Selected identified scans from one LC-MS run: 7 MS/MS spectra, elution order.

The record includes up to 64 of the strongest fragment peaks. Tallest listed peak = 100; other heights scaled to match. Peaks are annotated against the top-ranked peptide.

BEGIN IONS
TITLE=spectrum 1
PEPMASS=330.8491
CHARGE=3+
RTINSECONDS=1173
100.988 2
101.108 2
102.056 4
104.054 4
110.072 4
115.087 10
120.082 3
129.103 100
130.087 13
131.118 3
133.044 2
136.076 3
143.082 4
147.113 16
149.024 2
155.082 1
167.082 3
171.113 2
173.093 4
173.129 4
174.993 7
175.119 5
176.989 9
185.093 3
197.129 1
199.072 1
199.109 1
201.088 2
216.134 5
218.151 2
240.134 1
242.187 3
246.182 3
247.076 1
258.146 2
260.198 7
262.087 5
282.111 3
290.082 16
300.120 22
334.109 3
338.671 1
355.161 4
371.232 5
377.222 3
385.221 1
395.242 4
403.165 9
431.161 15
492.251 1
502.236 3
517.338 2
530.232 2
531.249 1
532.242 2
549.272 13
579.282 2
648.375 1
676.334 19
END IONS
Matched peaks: 147.113: y_1, 246.182: y_2, 377.222: y_3, 492.251: y_4, 579.282: y_5, 676.334: y_6, 338.671: y_6++, 129.103: y_1-H2O, 130.087: y_1-NH3, 101.108: imm K, 104.054: imm M
What it could be:
#1 VSKPSDMVK	99%

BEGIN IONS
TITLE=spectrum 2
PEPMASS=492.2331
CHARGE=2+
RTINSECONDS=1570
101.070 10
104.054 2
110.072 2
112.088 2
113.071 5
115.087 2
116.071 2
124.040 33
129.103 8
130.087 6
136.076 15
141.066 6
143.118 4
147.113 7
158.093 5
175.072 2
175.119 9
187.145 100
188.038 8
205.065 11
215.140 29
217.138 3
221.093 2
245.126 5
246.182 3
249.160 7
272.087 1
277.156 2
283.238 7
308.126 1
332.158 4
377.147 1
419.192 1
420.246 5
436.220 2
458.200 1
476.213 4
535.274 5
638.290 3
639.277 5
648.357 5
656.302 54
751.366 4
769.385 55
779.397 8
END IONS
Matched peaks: 147.113: y_1, 246.182: y_2, 420.246: y_4, 535.274: y_5, 648.357: y_6, 779.397: y_7, 205.065: b_2, 129.103: y_1-H2O, 130.087: y_1-NH3, 141.066: b_2-CH4SO, 104.054: imm M
What it could be:
#1 GM[Oxidation]MLDSSVK	90%

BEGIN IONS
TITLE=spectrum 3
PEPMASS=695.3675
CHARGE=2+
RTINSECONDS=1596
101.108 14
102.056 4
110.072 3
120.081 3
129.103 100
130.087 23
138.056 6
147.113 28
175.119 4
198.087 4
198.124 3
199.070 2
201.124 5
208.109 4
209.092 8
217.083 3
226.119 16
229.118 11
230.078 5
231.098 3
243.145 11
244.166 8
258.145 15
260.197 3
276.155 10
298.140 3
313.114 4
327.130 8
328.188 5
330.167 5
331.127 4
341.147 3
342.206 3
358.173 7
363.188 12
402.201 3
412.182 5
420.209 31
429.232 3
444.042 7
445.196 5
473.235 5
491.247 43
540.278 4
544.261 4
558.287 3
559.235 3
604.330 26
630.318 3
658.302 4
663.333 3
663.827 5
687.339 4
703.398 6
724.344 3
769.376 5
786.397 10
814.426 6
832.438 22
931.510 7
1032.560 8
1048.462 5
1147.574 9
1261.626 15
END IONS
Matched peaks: 147.113: y_1, 276.155: y_2, 363.188: y_3, 420.209: y_4, 491.247: y_5, 604.330: y_6, 703.398: y_7, 832.438: y_8, 931.510: y_9, 1032.560: y_10, 1147.574: y_11, 1261.626: y_12, 243.145: b_2, 358.173: b_3, 558.287: b_5, 786.397: b_7, 129.103: y_1-H2O, 130.087: y_1-NH3, 258.145: y_2-H2O, 402.201: y_4-H2O, 473.235: y_5-H2O, 814.426: y_8-H2O, 226.119: b_2-NH3, 341.147: b_3-NH3, 540.278: b_5-H2O, 769.376: b_7-NH3, 101.108: a_1, 199.070: internal DT-H2O, 201.124: internal TV, 217.083: internal DT, 229.118: internal VE, 230.078: internal ND, 313.114: internal NDT-H2O, 328.188: internal VEV, 330.167: internal TVE, 331.127: internal NDT, 429.232: internal TVEV, 445.196: internal DTVE, 102.056: imm E
What it could be:
#1 KNDTVEVIAGSEK	99%

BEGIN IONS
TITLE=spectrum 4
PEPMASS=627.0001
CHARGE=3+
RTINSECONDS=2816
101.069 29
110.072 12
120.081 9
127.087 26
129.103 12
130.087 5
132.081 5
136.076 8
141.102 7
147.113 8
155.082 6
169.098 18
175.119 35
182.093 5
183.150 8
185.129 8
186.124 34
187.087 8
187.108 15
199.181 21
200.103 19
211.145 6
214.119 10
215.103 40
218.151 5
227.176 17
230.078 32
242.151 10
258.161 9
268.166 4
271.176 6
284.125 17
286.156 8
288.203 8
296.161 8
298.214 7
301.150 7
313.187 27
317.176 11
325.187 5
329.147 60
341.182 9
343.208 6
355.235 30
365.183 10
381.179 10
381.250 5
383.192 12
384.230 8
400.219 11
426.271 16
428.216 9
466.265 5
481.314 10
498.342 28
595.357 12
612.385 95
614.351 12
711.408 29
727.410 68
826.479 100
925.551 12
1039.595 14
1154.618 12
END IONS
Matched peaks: 147.113: y_1, 218.151: y_2, 614.351: y_6, 711.408: y_7, 286.156: b_2, 428.216: b_7++, 129.103: y_1-H2O, 130.087: y_1-NH3, 258.161: a_2, 110.072: imm H
What it could be:
#1 VWIM[Oxidation]AHTDVVPPGELAK	90%

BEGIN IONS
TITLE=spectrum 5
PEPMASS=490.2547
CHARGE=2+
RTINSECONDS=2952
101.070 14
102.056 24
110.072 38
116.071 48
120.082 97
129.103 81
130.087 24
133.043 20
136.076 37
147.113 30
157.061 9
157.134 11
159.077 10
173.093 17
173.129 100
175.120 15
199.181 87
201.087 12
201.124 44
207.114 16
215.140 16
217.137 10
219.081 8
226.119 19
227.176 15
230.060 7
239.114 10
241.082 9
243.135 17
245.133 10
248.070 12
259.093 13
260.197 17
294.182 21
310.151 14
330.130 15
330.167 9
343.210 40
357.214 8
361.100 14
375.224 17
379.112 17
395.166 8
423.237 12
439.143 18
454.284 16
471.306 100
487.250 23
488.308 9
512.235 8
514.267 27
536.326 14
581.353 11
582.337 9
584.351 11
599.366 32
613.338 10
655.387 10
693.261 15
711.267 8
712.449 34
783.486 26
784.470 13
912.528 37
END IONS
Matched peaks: 260.197: y_2, 375.224: y_3, 488.308: y_4, 248.070: b_2, 379.112: b_3, 357.214: y_3-H2O, 230.060: b_2-H2O, 361.100: b_3-H2O, 133.043: a_1
What it could be:
#1 C[Carbamidomethyl]SMLIDKL	90%
Probable co-eluting peptide: LLSLEEALQPARK/3 at m/z 489.96, with 147.113: y_1, 227.176: b_2, 471.306: y_4, 599.366: y_5, 712.449: y_6, 783.486: y_7, 912.528: y_8

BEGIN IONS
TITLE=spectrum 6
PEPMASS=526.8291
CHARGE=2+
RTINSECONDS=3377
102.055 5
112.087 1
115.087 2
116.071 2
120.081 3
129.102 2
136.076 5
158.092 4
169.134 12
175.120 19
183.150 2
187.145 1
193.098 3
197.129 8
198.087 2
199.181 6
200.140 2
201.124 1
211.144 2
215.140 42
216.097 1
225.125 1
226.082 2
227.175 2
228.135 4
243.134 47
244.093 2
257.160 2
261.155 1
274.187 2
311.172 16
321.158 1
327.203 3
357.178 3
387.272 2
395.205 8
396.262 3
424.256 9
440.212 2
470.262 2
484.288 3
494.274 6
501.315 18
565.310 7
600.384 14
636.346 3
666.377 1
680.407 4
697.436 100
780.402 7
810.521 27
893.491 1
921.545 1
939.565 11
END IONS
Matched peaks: 175.120: y_1, 274.187: y_2, 387.272: y_3, 501.315: y_4, 600.384: y_5, 697.436: y_6, 810.521: y_7, 939.565: y_8, 243.134: b_2, 666.377: b_6, 158.092: y_1-NH3, 257.160: y_2-NH3, 484.288: y_4-NH3, 680.407: y_6-NH3, 921.545: y_8-H2O, 225.125: b_2-H2O, 215.140: a_2, 169.134: internal PV-CO, 183.150: internal LP-CO, 197.129: internal PV, 200.140: internal NL-CO, 211.144: internal LP, 228.135: internal NL, 311.172: internal PVN, 327.203: internal VNL, 424.256: internal LPVN, 102.055: imm E, 112.087: imm R-NH3
What it could be:
#1 IELPVNLVR	99%
Probable co-eluting peptide: LIENLTLGSAAVGYR/3 at m/z 526.30, with 227.175: b_2, 395.205: y_3, 470.262: b_4, 494.274: y_4, 565.310: y_5, 636.346: y_6, 780.402: y_8, 893.491: y_9

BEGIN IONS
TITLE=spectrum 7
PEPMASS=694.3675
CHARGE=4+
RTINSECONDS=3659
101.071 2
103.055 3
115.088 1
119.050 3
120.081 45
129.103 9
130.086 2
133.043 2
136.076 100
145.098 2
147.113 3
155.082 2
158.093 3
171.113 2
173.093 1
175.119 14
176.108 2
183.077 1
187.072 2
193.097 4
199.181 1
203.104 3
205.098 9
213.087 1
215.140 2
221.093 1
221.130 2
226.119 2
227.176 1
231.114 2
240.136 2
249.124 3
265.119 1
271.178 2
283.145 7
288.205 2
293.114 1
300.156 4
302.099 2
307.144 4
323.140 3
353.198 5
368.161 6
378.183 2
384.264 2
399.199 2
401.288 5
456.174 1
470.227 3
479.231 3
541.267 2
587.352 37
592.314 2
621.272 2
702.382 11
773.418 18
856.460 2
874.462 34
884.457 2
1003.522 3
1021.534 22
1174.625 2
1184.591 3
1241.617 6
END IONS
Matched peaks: 147.113: y_1, 307.144: y_2, 378.183: y_3, 479.231: y_4, 592.314: y_5, 353.198: y_6++, 1174.625: y_11, 470.227: b_5, 541.267: b_6, 129.103: y_1-H2O, 130.086: y_1-NH3, 231.114: y_4-H2O++, 183.077: b_2-NH3, 101.071: a_1, 300.156: internal ELG, 133.043: imm C(cam), 136.076: imm Y
What it could be:
#1 QAAAQANYELGLLEKPTAEAIITAC[Carbamidomethyl]K	90%

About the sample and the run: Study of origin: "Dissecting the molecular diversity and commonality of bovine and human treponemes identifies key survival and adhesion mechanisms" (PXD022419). Recorded for this sample: material: cell pellet. The protein sample was treated with trypsin for digestion. Acquisition instrument: Q Exactive.